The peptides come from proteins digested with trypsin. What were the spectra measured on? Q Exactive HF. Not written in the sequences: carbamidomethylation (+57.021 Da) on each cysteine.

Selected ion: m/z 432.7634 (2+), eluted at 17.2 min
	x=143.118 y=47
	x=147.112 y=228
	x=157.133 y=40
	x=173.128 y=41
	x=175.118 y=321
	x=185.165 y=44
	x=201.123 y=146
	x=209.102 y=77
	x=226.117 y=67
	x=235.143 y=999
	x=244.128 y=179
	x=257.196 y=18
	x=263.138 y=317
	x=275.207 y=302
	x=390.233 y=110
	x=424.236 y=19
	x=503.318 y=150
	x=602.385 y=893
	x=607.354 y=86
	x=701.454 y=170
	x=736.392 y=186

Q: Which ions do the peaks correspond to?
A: [(147.112, "y1 +K"), (275.207, "y2 +K"), (390.233, "y3 +D"), (503.318, "y4 +L"), (602.385, "y5 +V"), (701.454, "y6 +V"), (263.138, "b2 +YV"), (257.196, "y2-H2O"), (235.143, "a2"), (244.128, "internal DK")]

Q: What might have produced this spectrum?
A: YVVLDKK
Match confidence: almost certain, 99%

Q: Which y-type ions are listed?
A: y1, y2, y3, y4, y5 and y6.